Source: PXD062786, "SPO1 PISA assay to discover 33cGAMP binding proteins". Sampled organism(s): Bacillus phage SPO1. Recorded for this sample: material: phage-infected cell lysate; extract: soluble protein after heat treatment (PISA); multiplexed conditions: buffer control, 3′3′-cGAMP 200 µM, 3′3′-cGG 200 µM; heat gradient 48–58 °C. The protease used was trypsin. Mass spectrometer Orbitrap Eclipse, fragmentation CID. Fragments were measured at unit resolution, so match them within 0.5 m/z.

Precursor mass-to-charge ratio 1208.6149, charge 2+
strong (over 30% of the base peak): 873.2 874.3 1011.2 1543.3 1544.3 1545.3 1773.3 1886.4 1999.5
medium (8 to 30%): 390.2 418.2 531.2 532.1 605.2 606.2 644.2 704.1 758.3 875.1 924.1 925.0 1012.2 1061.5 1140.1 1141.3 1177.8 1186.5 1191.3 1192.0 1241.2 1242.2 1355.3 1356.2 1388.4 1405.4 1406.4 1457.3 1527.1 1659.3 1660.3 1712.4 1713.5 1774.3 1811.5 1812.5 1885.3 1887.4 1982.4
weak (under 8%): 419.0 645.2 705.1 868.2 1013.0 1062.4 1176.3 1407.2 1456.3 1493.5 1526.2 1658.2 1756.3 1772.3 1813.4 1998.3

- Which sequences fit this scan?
  1. (tmtpro)-LILNDSTNTESGYVSNQTR: 0.99

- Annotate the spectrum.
  605.2  y5
704.1  y6
924.1  y8
1011.2  y9
1140.1  y10
1241.2  y11
1355.3  y12
1456.3  y13
1543.3  y14
418.2  b1
531.2  b2
644.2  b3
758.3  b4
873.2  b5
1061.5  b7
1405.4  b10
1712.4  b13
390.2  a1
419.0  b1 isotope
645.2  b3 isotope
705.1  y6 isotope
1012.2  y9 isotope
1062.4  b7 isotope
1141.3  y10 isotope
1242.2  y11 isotope

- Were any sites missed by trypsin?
  No missed sites.

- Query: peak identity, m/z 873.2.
  Ion: b5. m/z: 873.2. Corresponds to the first 5 residues (LILND), charge 1+.